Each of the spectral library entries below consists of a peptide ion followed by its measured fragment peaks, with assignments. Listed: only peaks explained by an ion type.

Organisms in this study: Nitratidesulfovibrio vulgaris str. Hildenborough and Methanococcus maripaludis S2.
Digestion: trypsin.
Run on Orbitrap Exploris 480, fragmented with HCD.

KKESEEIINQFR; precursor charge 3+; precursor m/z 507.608
102.055;9 [imm E],
120.081;6 [imm F],
129.103;22 [b2 2+],
175.120;14 [y1],
199.181;10 [int II-CO],
217.082;3 [int ES],
227.175;4 [int II],
322.190;7 [y2],
366.183;6 [b6 2+],
422.724;10 [b7 2+],
450.248;17 [y3],
473.272;4 [b4],
547.263;12 [y4-NH3],
564.291;100 [y4],
584.304;5 [b5-H2O],
602.316;6 [b5],
660.349;7 [y5-NH3],
677.374;67 [y5],
713.347;6 [b6-H2O],
714.339;5 [b6-NH3],
731.360;42 [b6],
790.463;9 [y6],
816.443;3 [a7],
826.430;7 [b7-H2O],
844.443;41 [b7]
Confidence: near certain, 99%

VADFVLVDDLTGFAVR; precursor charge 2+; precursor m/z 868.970
120.081;100 [imm F],
175.120;29 [y1],
286.142;43 [b3],
405.214;25 [a4],
433.211;38 [b4],
878.470;25 [y8],
993.504;74 [y9],
1092.579;61 [y10],
1205.662;86 [y11],
1304.728;27 [y12]
Confidence: near certain, 99%

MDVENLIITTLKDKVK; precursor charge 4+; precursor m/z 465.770
104.053;13 [imm M],
129.103;12 [y1-H2O],
130.087;7 [y1-NH3],
147.113;13 [y1],
187.108;11 [int DV-CO],
187.144;11 [int IT-CO],
197.129;3 [int IT-H2O],
199.181;17 [int LI-CO],
203.103;3 [int TT],
215.103;4 [int DV],
215.140;9 [int IT],
227.176;7 [int LI],
229.120;4 [int VE],
244.094;3 [int EN],
246.182;4 [y2],
247.075;15 [b2],
343.160;6 [int VEN],
344.147;3 [int DVE],
346.143;12 [b3],
357.177;3 [int ENL],
374.276;6 [y3],
407.268;3 [y7-H2O 2+],
416.270;12 [y7 2+],
457.787;8 [y8-H2O 2+],
458.188;4 [int DVEN],
471.295;5 [y4-H2O],
475.188;11 [b4],
489.301;7 [y4],
514.331;16 [y9-H2O 2+],
523.336;100 [y9 2+],
570.869;3 [y10-H2O 2+],
572.206;4 [b5-NH3],
579.877;34 [y10 2+],
589.231;25 [b5],
617.398;14 [y5],
674.322;5 [a6],
685.287;7 [b6-NH3],
702.316;18 [b6],
730.481;11 [y6],
749.451;3 [y13-NH3 2+],
757.962;3 [y13 2+],
831.531;23 [y7],
914.571;3 [y8-H2O],
932.580;25 [y8],
1045.671;4 [y9]
Confidence: near certain, 99%

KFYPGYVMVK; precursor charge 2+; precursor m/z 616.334
101.108;8 [a1],
104.053;9 [imm M],
120.081;9 [imm F],
129.103;100 [y1-H2O],
130.087;10 [y1-NH3],
136.076;11 [imm Y],
147.113;20 [y1],
246.183;10 [y2],
248.177;2 [a2],
258.162;7 [b2-H2O],
259.144;8 [b2-NH3],
276.172;12 [b2],
318.147;11 [int YPG],
377.224;15 [y3],
397.220;9 [y7 2+],
411.241;8 [a3],
417.216;18 [int PGYV],
421.226;18 [b3-H2O],
422.213;7 [b3-NH3],
439.236;19 [b3],
476.293;8 [y4],
478.752;3 [y8 2+],
548.256;24 [int PGYVM],
552.288;4 [y9 2+],
607.822;11 [precursor-NH3 2+],
639.360;3 [y5],
647.325;16 [int PGYVMV],
696.382;9 [y6],
756.375;11 [b6],
793.432;99 [y7],
838.420;3 [b7-NH3],
855.445;17 [b7],
956.496;53 [y8],
986.486;15 [b8],
1085.554;6 [b9],
1103.568;31 [y9]
Confidence: near certain, 99%